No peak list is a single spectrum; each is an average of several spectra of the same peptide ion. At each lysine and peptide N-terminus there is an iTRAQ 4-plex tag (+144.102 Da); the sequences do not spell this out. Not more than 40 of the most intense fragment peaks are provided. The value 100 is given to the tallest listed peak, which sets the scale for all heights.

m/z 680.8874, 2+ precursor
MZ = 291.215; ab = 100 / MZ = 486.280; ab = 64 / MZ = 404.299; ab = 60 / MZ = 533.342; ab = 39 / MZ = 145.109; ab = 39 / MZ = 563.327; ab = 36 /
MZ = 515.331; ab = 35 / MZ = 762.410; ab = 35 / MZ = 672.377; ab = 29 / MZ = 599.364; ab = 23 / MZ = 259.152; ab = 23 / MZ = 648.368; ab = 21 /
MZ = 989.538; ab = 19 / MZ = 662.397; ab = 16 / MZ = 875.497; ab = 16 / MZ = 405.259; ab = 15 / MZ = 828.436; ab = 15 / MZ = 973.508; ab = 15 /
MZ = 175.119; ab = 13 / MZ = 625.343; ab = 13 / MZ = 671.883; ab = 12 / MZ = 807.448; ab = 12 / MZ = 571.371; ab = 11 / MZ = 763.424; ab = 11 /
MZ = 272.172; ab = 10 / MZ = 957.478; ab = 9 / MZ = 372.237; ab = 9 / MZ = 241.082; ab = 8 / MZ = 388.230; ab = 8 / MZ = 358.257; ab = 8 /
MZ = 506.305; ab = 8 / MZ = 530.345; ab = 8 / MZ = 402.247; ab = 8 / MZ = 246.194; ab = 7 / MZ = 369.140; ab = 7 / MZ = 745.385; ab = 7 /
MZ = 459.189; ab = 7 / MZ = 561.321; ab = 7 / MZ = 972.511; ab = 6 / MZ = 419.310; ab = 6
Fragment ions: 145.109: intact tag, 259.152: b1, 291.215: y1, 372.237: b2, 404.299: y2, 486.280: b3, 515.331: y3-H2O, 533.342: y3, 571.371: a4, 599.364: b4, 648.368: y4, 671.883: parent-H2O++, 672.377: parent-NH3++, 745.385: y5-NH3, 762.410: y5, 763.424: y5 iso1, 828.436: b6, 875.497: y6, 957.478: b7, 972.511: y7-NH3, 989.538: y7
Candidate: NININDELK
Reliability: confident
Close rivals: none
Modified residues: only the fixed ones
Chemical formula: C53[13C]6H101N15[15N]2O19
Calculated monoisotopic mass: 1359.7602 Da
Explained intensity: 73%
Backbone bonds with an ion: 8 of 8

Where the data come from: The biological material was derived from Plasmodium falciparum. For these spectra the fragmentation method was HCD.